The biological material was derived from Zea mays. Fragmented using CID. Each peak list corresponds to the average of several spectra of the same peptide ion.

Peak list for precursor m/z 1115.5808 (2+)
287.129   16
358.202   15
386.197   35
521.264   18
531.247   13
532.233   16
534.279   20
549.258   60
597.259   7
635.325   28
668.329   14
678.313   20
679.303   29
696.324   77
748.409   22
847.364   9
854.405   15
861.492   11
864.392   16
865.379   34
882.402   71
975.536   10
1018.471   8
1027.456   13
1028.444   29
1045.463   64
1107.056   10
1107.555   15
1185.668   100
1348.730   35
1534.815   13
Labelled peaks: 534.28 is y6, 635.33 is y7 +T, 748.41 is y8 +I, 861.49 is y9 +I, 975.54 is y10 +N, 1185.67 is y12 +PL, 1348.73 is y13 +Y, 1534.82 is y14 +W, 287.13 is b3 +TAN, 386.20 is b4 +V, 549.26 is b5 +Y, 696.32 is b6 +F, 882.40 is b7 +W, 1045.46 is b8 +Y, 531.25 is b5-H2O, 532.23 is b5-NH3, 678.31 is b6-H2O, 679.30 is b6-NH3, 864.39 is b7-H2O, 865.38 is b7-NH3, 1027.46 is b8-H2O, 1028.44 is b8-NH3, 358.20 is a4, 521.26 is a5, 668.33 is a6, 854.41 is a7, 1107.06 is p-NH3^2, 1107.56 is p-NH3^2 isotope
Hits:
  TANVYFWYPLNIITGGTTAK | 99%
Elemental formula: C106H156N24O29 | Calculated monoisotopic mass: 2229.1470 Da | Share of listed intensity explained: 97% | Backbone bonds with an ion: 11 of 19 | Order taken from the database: T1-N3, P9-L10, G15-K20